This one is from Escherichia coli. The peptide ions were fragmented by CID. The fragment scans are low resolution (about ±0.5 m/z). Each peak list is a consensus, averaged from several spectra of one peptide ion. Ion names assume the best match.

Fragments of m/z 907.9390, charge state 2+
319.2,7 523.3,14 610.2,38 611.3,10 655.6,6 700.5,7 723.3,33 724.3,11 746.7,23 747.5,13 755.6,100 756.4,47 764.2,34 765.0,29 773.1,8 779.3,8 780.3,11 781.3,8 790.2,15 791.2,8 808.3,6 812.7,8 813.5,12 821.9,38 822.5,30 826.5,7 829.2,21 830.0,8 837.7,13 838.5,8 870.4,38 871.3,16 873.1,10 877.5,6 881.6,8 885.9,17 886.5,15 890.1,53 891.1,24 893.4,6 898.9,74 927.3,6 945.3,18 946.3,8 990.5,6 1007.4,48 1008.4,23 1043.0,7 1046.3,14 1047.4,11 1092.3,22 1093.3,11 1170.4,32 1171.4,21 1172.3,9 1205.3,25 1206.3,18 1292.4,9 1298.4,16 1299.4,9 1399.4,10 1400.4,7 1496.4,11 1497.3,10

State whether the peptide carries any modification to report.
None to report.

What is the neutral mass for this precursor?
First m/z − 1.00728, then × 2: 1813.863 Da.

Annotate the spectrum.
- y3 +TAK, 319.2
- y5 +GF, 523.3
- y6 +S, 610.2
- y7 +L, 723.3
- y8 +F, 870.4
- y9 +H, 1007.4
- y10 +Y, 1170.4
- y11 +Q, 1298.4
- y12^2+ +T, 700.5
- y13^2+ +Q, 764.2
- y14^2+ +D, 821.9
- b7, 808.3
- b8 +H, 945.3
- b9 +F, 1092.3
- b10 +L, 1205.3
- b11 +S, 1292.4
- y9-NH3, 990.5
- y14-H2O^2+, 812.7
- b7-H2O, 790.2
- b8-H2O, 927.3
- a7, 780.3
- parent-H2O^2+, 898.9
- y6 isotope, 611.3
- y7 isotope, 724.3
- y8 isotope, 871.3
- b8 isotope, 946.3
- y9 isotope, 1008.4
- b9 isotope, 1093.3
- y10 isotope, 1171.4
- b10 isotope, 1206.3
- y11 isotope, 1299.4

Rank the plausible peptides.
TADQTQYHFLSGFTAK (99%)

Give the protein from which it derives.
Phosphoenolpyruvate carboxykinase (ATP) (pckA, P22259), residues 375 to 390.

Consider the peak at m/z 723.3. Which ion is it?
m/z 723.3: y7, the last 7 residues (LSGFTAK), charge 1+.

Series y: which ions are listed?
y3, y5, y6, y7, y8, y9, y10, y11, y12, y13 and y14.